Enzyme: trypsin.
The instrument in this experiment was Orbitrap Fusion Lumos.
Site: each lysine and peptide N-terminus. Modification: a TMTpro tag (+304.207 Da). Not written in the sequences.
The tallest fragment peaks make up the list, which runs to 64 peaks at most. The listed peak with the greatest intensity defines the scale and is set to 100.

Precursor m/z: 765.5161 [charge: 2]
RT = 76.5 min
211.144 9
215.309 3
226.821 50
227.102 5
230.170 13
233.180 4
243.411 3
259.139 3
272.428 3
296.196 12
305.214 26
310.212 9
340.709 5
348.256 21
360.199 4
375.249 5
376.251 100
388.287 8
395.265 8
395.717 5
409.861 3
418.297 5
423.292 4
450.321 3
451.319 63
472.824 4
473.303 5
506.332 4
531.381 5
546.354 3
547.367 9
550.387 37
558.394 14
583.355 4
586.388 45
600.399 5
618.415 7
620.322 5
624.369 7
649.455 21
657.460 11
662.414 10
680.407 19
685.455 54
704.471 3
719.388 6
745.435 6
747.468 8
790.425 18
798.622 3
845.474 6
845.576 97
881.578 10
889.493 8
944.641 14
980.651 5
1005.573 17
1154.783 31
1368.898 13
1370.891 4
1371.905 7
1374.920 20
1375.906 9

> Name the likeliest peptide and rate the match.
APIVPVVVK
Match confidence: probable

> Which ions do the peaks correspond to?
211.144 -> int(PI) | 296.196 -> int(VPV) | 305.214 -> cleaved tag | 310.212 -> int(PIV) | 348.256 -> a1 | 376.251 -> b1 | 395.265 -> int(VPVV) | 423.292 -> y5++ | 451.319 -> y1 | 472.824 -> y6++ | 473.303 -> b2 | 506.332 -> int(PIVPV) | 550.387 -> y2 | 558.394 -> a3 | 586.388 -> b3 | 649.455 -> y3 | 657.460 -> a4 | 685.455 -> b4 | 845.576 -> y5 | 881.578 -> b6 | 944.641 -> y6 | 980.651 -> b7 | 1154.783 -> y8
Apparently also in the isolation window: GEEVAVLTDAPEVPPPITR [z=3] - 583.355 -> y5 | 620.322 -> b3 | 680.407 -> y6 | 719.388 -> b4 | 790.425 -> b5 | 889.493 -> b6 | 1005.573 -> y9